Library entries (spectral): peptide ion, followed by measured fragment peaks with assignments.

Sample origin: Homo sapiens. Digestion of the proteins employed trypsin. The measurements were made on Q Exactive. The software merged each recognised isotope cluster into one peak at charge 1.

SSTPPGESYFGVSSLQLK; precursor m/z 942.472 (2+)
#1 101.07; 6 <imm. Q>
#2 120.08; 3 <imm. F>
#3 126.06; 2
#4 129.07; 3
#5 129.10; 11 <y1-H2O>
#6 130.09; 6 <y1-NH3>
#7 136.08; 5 <imm. Y>
#8 147.11; 10 <y1>
#9 153.10; 2
#10 155.08; 4 <int PG>
#11 171.08; 2
#12 171.11; 6 <int TP-CO>
#13 181.10; 2 <int TP-H2O>
#14 199.11; 3 <int TP>
#15 200.10; 2
#16 201.12; 2 <int SL>
#17 225.09; 2
#18 240.10; 3
#19 242.15; 5 <int LQ>
#20 244.17; 2
#21 252.14; 4 <int PPG>
#22 258.11; 7 <b3-H2O>
#23 260.20; 11 <y2>
#24 270.14; 3
#25 278.15; 4 <int TPP-H2O>
#26 284.12; 5 <int PGE>
#27 296.16; 2 <int TPP>
#28 299.17; 2
#29 311.14; 2
#30 329.15; 3
#31 353.18; 2 <int TPPG>
#32 370.25; 3 <y3-H2O>
#33 371.23; 5 <y3-NH3>
#34 381.18; 12 <int PPGE>
#35 388.26; 4 <y3>
#36 467.72; 2
#37 468.21; 4 <int PPGES>
#38 501.34; 2 <y4>
#39 553.26; 3
#40 570.29; 10
#41 588.37; 2 <y5>
#42 613.26; 2
#43 631.27; 3 <int PPGESY>
#44 675.40; 12 <y6>
#45 778.34; 3
#46 831.49; 11 <y8>
#47 835.36; 3
#48 906.43; 2
#49 934.43; 8
#50 978.56; 10 <y9>
#51 1021.46; 2
#52 1072.48; 3
#53 1090.48; 7
#54 1108.49; 4
#55 1141.63; 3 <y10>
#56 1203.57; 4
#57 1221.59; 2
#58 1228.66; 7 <y11>
#59 1273.67; 2
#60 1349.64; 5
#61 1414.73; 5 <y13>
#62 1511.77; 27 <y14>
#63 1590.82; 7 <y15-H2O>
#64 1608.83; 100 <y15>
Confidence: 99%

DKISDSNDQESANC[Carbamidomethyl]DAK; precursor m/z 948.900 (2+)
#1 129.10; 100 <y1-H2O>
#2 130.09; 19 <y1-NH3>
#3 138.06; 20
#4 147.11; 19 <y1>
#5 209.09; 28
#6 218.15; 37 <y2>
#7 226.12; 82 <b2-H2O>
#8 244.13; 64 <b2>
#9 270.18; 16
#10 333.18; 16 <y3>
#11 339.20; 51 <b3-H2O>
#12 357.21; 62 <b3>
#13 444.25; 14 <b4>
#14 493.21; 21 <y4>
#15 512.26; 14
#16 520.67; 25
#17 559.27; 14 <b5>
#18 585.28; 17
#19 592.83; 38
#20 603.69; 16
#21 607.25; 25 <y5>
#22 644.32; 21
#23 678.29; 17 <y6>
#24 680.19; 17
#25 688.83; 30
#26 718.70; 26
#27 752.10; 36
#28 765.32; 40 <y7>
#29 782.63; 50
#30 792.87; 74
#31 811.09; 45
#32 815.05; 52
#33 822.51; 76
#34 824.27; 42
#35 826.26; 38
#36 833.24; 75
#37 834.86; 40
#38 848.56; 57
#39 853.96; 41
#40 856.35; 37
#41 872.80; 40
#42 881.07; 32
#43 885.77; 42
#44 897.40; 25
#45 911.33; 19
#46 924.35; 19
#47 935.87; 23
#48 954.29; 33
#49 982.71; 15
#50 984.58; 22
#51 999.57; 28
#52 1007.31; 15
#53 1023.63; 27
#54 1025.24; 26
#55 1081.58; 20
#56 1137.44; 15 <y10>
#57 1205.82; 15
#58 1338.53; 16 <y12>
#59 1402.68; 15
#60 1540.57; 24 <y14>
#61 1541.56; 19
#62 1577.71; 17
#63 1618.93; 29
#64 1683.16; 23
Confidence: 99%